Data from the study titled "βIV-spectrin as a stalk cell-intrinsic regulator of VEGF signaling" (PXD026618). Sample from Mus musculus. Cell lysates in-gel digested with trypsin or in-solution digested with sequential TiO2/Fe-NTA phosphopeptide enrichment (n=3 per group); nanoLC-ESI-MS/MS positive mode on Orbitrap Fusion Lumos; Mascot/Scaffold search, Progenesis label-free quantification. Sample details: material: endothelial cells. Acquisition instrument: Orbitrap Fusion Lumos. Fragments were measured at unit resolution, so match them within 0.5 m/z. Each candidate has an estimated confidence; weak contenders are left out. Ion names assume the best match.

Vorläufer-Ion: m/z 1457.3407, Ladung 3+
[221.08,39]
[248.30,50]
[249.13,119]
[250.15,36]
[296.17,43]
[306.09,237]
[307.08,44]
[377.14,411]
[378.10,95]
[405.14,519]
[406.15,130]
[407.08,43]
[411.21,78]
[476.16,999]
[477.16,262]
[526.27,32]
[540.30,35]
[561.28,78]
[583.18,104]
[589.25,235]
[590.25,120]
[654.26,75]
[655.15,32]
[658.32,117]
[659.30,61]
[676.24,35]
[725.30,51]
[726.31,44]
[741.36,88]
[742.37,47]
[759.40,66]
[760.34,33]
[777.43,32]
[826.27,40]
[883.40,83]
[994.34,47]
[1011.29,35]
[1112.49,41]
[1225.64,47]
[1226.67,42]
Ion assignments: none made
Best hit: unknown